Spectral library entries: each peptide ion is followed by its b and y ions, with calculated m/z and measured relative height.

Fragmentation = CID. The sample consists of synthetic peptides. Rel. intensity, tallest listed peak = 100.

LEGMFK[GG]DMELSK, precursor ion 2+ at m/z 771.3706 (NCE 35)
234.145 5 y2
243.134 5 b2
300.155 11 b3
347.229 11 y3
431.196 3 b4
476.271 8 y4
482.742 4 y7^2
556.276 27 y8^2
578.264 8 b5
598.260 2 b9^2
607.312 23 y5
621.797 11 y9^2
650.307 100 y10^2
654.802 1 b10^2
698.318 3 b11^2
714.828 27 y11^2
722.339 47 y6
820.402 15 b6
935.429 16 b7
964.477 39 y7
1066.470 11 b8
1111.545 43 y8
1195.512 11 b9
1242.586 4 y9
1299.607 24 y10
1308.596 14 b10
1395.628 10 b11

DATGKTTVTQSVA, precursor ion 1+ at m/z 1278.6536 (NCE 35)
473.235 5 b5
574.283 11 b6
675.331 7 b7
774.399 43 b8
806.425 1 y8
875.447 13 b9
934.520 3 y9
991.542 10 y10
1003.505 41 b10
1090.537 27 b11
1092.589 12 y11
1163.627 39 y12
1189.606 100 b12

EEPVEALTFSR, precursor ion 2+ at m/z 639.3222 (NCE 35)
259.092 3 b2
262.151 4 y2
409.219 13 y3
510.267 100 y4
584.256 1 b5
623.351 16 y5
655.293 1 b6
694.388 15 y6
768.377 3 b7
823.431 12 y7
869.425 2 b8
922.499 1 y8
1019.552 15 y9

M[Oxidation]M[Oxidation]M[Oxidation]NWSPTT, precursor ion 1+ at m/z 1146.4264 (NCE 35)
442.113 3 b3
556.156 16 b4
705.320 2 y6
742.236 67 b5
829.268 100 b6
852.356 7 y7
926.320 3 b7
999.391 3 y8
1027.368 27 b8